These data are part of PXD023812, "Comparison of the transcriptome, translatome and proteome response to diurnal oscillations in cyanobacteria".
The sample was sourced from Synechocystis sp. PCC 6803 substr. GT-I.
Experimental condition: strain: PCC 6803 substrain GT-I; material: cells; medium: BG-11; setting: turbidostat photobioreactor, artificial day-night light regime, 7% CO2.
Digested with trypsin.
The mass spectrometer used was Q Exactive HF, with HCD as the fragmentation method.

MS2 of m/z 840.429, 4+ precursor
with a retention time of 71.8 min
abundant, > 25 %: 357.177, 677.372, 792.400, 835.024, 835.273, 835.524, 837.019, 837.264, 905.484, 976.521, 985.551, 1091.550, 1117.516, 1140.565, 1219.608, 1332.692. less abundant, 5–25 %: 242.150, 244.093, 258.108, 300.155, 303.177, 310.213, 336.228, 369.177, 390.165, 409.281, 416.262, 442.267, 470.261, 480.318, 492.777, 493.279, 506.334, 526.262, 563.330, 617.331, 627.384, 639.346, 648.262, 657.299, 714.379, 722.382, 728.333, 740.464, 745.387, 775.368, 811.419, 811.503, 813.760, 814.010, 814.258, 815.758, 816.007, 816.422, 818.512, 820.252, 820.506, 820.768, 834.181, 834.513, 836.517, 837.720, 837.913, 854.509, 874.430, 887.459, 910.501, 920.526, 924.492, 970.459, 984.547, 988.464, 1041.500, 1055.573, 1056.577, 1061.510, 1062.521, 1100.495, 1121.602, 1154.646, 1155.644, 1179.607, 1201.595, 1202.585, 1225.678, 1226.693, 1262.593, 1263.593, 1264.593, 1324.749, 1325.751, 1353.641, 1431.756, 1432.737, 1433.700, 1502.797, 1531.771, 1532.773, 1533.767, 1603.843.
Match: VEQIFQENEPVGGTNLTAVLQDALN[Deamidated]NFLQR
Probability correct: 95%
Close rivals: nothing close
PTMs: deamidation on N25 | Molecular formula: C147H232N40O50 | Calculated mass: 3357.6841 Da | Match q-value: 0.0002 | Protein's organism: Synechocystis sp. | Neutral mass: 3357.687 Da | Order not fixed by the main ion series: V1-Q3, P10-L16, Q29-R30
Labelled peaks: 300.155 [int. DAL] | 303.177 [y2] | 357.177 [b3] | 416.262 [y3] | 442.267 [a4] | 470.261 [b4] | 526.262 [int. PVGGTN] | 563.330 [y4] | 617.331 [b5] | 677.372 [y5] | 745.387 [b6] | 775.368 [y6-NH3] | 792.400 [y6] | 874.430 [b7] | 905.484 [y7] | 970.459 [b8-H2O] | 976.521 [y8] | 988.464 [b8] | 1091.550 [y9] | 1100.495 [b9-NH3] | 1117.516 [b9] | 1121.602 [y21++] | 1201.595 [y10-H2O] | 1202.585 [y10-NH3] | 1219.608 [y10] | 1332.692 [y11] | 1353.641 [b12-NH3] | 1431.756 [y12] | 1502.797 [y13] | 1603.843 [y14]